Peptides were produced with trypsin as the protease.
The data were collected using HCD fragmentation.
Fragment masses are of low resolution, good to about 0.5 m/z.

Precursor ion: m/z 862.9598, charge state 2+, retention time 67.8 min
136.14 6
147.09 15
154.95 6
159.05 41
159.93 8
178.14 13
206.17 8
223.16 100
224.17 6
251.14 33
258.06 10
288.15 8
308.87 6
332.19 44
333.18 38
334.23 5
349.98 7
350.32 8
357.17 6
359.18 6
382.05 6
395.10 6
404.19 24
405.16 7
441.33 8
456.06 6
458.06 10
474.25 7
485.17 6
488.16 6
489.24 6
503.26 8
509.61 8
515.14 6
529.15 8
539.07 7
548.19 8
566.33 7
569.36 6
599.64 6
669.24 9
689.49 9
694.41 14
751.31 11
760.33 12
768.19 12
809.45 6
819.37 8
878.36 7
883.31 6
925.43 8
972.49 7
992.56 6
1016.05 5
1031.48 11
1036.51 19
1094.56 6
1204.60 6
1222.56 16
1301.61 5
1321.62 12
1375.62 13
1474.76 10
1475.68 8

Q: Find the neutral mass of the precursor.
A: 1723.905 Da [(m/z − 1.00728) × 2].

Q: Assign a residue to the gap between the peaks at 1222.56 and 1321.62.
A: For a gap of 99.06, the match is valine (V), with residue mass 99.07.

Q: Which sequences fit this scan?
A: HIVSEQGITAWVAWK
Confidence: almost certain, 99%

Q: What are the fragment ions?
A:
* 147.09 = y1
* 159.05 = Imm-W
* 223.16 = a2
* 251.14 = b2
* 332.19 = b3-H2O
* 333.18 = y2
* 350.32 = b3
* 404.19 = y3
* 405.16 = y3 13C
* 485.17 = y4-H2O
* 503.26 = y4
* 548.19 = b5-H2O
* 566.33 = b5
* 689.49 = y5
* 694.41 = b6
* 751.31 = b7
* 760.33 = y6
* 1031.48 = y9
* 1036.51 = b10
* 1204.60 = b11-H2O
* 1222.56 = b11
* 1321.62 = b12
* 1375.62 = y12
* 1474.76 = y13
* 1475.68 = y13 13C

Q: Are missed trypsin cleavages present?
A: Zero.